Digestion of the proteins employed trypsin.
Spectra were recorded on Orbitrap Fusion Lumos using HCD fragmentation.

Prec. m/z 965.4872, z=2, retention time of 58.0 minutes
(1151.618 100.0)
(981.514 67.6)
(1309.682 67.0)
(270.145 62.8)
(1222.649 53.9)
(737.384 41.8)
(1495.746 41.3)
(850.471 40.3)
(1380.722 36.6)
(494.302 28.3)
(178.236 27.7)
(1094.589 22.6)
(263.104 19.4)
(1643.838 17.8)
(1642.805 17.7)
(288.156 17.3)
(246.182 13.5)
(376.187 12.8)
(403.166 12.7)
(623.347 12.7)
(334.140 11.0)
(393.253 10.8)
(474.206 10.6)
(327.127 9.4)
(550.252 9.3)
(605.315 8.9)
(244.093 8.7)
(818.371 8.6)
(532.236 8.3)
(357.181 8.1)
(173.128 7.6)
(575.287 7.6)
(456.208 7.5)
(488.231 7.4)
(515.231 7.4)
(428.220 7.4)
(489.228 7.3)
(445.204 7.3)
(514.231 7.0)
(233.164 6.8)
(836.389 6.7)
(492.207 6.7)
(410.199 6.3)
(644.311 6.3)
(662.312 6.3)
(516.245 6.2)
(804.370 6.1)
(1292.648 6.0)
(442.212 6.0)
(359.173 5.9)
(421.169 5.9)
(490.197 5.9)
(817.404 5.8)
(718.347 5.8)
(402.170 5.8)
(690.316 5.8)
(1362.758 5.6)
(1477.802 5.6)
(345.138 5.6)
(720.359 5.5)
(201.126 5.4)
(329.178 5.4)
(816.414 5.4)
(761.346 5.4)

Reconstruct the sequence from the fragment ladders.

Precursor m/z 965.4872, charge 2+, neutral mass 1928.960 Da.

For the y series, read from the C-terminus and start from water plus a proton (19.018):
y2 246.182: +227.164 = a gap (could be K + V, in either order)
y3 393.253: +147.071 = F
y4 494.302: +101.049 = T
y5 623.347: +129.045 = E
y6 737.384: +114.037 = N
y7 850.471: +113.087 = L/I
y8 981.514: +131.043 = M
y9 1094.589: +113.075 = L/I
y10 1151.618: +57.029 = G
y11 1222.649: +71.031 = A
y12 1309.682: +87.033 = S
y13 1380.722: +71.040 = A
y14 1495.746: +115.024 = D
y15 1642.805: +147.059 = F
Delta (MH+ - last y): 287.16 = residues left unassigned

From the N-terminus, the b series, with one proton (1.007) as its origin:
b ion 288.156: +287.149 = a gap (could be M + R, in either order)
b ion 550.252: +262.096 = a gap (could be D + F, or M + M, in either order)
b ion 836.389: +286.137 = residues left unassigned

These singly charged ions give only part of the sequence: <287.149>FDASAGLMLNETF<227.164>. Read L as L or I.

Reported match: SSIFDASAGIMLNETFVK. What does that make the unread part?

287.149 = SSI (calculated 287.148)
227.164 = VK (calculated 227.163)
Total: 1928.955 Da calculated, 1928.960 Da from the precursor.

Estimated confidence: 0.99
Fragment ions: 173.128 int SI-28, 201.126 int SI, 244.093 int NE, 246.182 y2, 263.104 int FD, 270.145 b3-18, 288.156 b3, 334.140 int FDA, 345.138 int NET, 357.181 int LNE, 359.173 int MLN, 376.187 int IFD, 393.253 y3, 492.207 int NETF, 494.302 y4, 532.236 b5-18, 550.252 b5, 623.347 y5, 690.316 b7-18, 720.359 y6-17, 737.384 y6, 761.346 b8-18, 818.371 b9-18, 836.389 b9, 850.471 y7, 981.514 y8, 1094.589 y9, 1151.618 y10, 1222.649 y11, 1292.648 y12-17, 1309.682 y12, 1380.722 y13, 1495.746 y14, 1642.805 y15